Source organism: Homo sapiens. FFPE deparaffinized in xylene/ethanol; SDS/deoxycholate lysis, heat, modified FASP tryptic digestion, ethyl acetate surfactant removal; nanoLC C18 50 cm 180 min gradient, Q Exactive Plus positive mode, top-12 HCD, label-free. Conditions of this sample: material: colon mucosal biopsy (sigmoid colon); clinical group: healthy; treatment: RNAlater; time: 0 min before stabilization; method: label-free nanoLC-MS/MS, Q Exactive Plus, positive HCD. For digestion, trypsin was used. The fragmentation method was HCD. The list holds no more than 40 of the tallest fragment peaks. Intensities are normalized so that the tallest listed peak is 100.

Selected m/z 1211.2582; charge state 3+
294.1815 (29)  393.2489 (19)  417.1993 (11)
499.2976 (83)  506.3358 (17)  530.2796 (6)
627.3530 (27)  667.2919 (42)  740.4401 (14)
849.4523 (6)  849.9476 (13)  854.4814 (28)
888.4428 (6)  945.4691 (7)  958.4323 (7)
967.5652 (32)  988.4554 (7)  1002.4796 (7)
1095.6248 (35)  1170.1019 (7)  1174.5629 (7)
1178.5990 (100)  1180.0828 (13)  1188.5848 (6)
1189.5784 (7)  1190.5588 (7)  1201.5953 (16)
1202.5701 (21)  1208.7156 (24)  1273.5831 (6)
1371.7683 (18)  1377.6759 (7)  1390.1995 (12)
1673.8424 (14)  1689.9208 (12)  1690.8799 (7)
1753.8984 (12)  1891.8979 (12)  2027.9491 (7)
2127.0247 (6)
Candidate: NGNPNGEGLPHWPLFDQ[Deamidated]EEQYLQLNLQPAVGR (tentative, 50%); else NGNPNGEGLPHWPLFDQEEQ[Deamidated]YLQLNLQPAVGR (tentative, 40%)
Protein match: Cocaine esterase (CES2, O00748)
Position in protein: 497-528
Measured neutral mass: 3630.753 Da
Ion assignments under the best match: 499.30 y5; 627.35 y6; 740.44 y7; 854.48 y8; 967.57 y9; 1095.62 y10; 1180.08 y20^2; 1208.72 y11; 1273.58 b12; 1371.77 y12; 1390.20 y23^2; 1673.84 y29^2